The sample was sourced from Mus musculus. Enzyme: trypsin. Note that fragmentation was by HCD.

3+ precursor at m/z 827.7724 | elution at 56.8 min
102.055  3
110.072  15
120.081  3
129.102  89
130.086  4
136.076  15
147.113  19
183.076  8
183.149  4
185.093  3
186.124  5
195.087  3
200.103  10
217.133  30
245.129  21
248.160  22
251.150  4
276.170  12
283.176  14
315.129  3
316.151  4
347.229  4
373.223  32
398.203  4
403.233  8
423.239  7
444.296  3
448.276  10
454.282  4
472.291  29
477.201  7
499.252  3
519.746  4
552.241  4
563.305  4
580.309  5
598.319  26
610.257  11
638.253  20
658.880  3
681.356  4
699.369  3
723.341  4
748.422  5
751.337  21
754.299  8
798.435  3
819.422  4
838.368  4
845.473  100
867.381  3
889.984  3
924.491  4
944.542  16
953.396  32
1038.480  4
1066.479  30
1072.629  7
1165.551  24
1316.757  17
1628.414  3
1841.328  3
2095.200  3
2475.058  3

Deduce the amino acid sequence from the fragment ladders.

At charge 3+, a precursor m/z of 827.7724 gives a neutral mass of 2480.295 Da.

y ions, from the C-terminus, starting at water plus a proton (19.018):
y1 147.113: +128.095 = K
y2 248.160: +101.047 = T
y3 347.229: +99.069 = V
y4 448.276: +101.047 = T
y5 563.305: +115.029 = D
y7 748.422: +185.117 = possibly G + K
y8 845.473: +97.051 = P
y9 944.542: +99.069 = V
y10 1072.629: +128.087 = K
y12 1316.757: +244.128 = possibly F + P, or L/I + M
From: last y ion; to: whole peptide (MH+); difference: 1164.55 = residues not identified by this step

b ladder, read from the N-terminal end, beginning with a proton (1.007):
b2 200.103: +199.096 = possibly A + Q
b3 315.129: +115.026 = D
b 638.253: +323.124 = possibly H + W
b 751.337: +113.084 = L/I
b 838.368: +87.031 = S
b 953.396: +115.028 = D
b 1066.479: +113.083 = L/I
b 1165.551: +99.072 = V

Partial sequence: {199.096}D{323.124}LSDLV{244.128}KVP{185.117}DTVTK. Any L could be I.

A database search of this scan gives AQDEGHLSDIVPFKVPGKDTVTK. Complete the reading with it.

AQ weighs 199.096, for the gap of 199.096.
EGH weighs 323.123, for the gap of 323.124.
PF weighs 244.121, for the gap of 244.128.
GK weighs 185.116, for the gap of 185.117.
Total: 2480.291 Da calculated, 2480.295 Da from the precursor.

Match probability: 99%
Peak annotations: 845.473 (y8), 129.102 (y1-18), 953.396 (b9), 373.223 (int PFK), 1066.479 (b10), 217.133 (int PF-28), 472.291 (int VPFK), 598.319 (int PGKDTV), 1165.551 (b11), 248.160 (y2), 751.337 (b7), 245.129 (int PF), 638.253 (b6), 147.113 (y1), 1316.757 (y12), 944.542 (y9), 110.072 (imm. H), 283.176 (int PGK), 276.170 (int FK), 610.257 (a6), 448.276 (y4), 200.103 (b2), 183.076 (b2-17), 423.239 (y8^2), 1072.629 (y10), 477.201 (b9^2), 748.422 (y7), 186.124 (int GK), 130.086 (y1-17), 1038.480 (a10), 838.368 (b8), 398.203 (int PGKD), 723.341 (a7), 347.229 (y3), 316.151 (int LSD), 251.150 (int HL), 563.305 (y5), 499.252 (int PGKDT), 658.880 (y12^2), 315.129 (b3), 120.081 (imm. F), 195.087 (int GH), 102.055 (imm. E)